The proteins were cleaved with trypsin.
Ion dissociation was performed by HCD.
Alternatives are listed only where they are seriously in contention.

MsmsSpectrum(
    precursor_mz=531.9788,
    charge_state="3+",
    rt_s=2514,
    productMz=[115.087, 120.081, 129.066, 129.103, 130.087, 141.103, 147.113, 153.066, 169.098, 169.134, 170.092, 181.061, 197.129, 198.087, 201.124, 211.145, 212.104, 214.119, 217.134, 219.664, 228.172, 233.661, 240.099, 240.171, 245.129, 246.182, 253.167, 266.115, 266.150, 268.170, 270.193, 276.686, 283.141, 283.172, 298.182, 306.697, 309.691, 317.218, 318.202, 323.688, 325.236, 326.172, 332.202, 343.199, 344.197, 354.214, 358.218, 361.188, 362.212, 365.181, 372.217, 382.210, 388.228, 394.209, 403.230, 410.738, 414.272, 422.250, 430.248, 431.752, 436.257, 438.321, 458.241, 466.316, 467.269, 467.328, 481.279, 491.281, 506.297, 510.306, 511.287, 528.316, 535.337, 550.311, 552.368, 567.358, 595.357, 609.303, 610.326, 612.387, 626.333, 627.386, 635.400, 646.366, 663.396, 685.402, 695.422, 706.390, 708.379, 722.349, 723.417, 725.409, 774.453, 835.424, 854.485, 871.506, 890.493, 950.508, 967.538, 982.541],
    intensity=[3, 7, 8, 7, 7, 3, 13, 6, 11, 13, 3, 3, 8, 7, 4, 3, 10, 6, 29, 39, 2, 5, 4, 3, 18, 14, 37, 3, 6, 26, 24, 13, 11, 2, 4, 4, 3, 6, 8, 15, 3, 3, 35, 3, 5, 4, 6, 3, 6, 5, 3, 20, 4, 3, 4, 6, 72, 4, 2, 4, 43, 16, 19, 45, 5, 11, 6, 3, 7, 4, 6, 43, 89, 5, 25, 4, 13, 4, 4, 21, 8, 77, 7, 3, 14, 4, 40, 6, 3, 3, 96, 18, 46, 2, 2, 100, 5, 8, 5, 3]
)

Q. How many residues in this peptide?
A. Peptide length = 14 residues.

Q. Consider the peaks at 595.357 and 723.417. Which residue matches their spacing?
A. Taking the difference yields 128.060, in agreement with glutamine (Q), residue mass 128.059.

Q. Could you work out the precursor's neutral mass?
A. The calculation (m/z − 1.00728) × 3 returns 1592.915 Da.

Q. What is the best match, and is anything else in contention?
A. [Acetyl]-IRPVSQPFVNPAVK
Probability: 0.99

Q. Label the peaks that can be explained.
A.
immonium F: 120.081
y_1-H2O: 129.103
y_1-NH3: 130.087
int PA-CO: 141.103
y_1: 147.113
int PA: 169.098
int PV-CO: 169.134
int PV: 197.129
int NP: 212.104
int VN: 214.119
int PF-CO: 217.134
y_2-H2O: 228.172
int PF: 245.129
y_2: 246.182
int NPA: 283.141
b_5^2+: 298.182
y_3: 317.218
int PFV: 344.197
int FVN: 361.188
b_6^2+: 362.212
int VNPA: 382.210
b_7^2+: 410.738
y_4: 414.272
y_8^2+: 436.257
int PFVN: 458.241
y_5-NH3: 511.287
y_5: 528.316
b_5: 595.357
int PFVNPA: 626.333
y_6: 627.386
a_6: 695.422
b_6-NH3: 706.390
b_6: 723.417
y_7: 774.453
y_8-NH3: 854.485
y_8: 871.506
b_8-NH3: 950.508
b_8: 967.538
y_9-NH3: 982.541

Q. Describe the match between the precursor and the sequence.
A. Referenced to the computed m/z of 531.9752, the error is +6.7 ppm.

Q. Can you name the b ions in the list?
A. b5, b6, b7 and b8.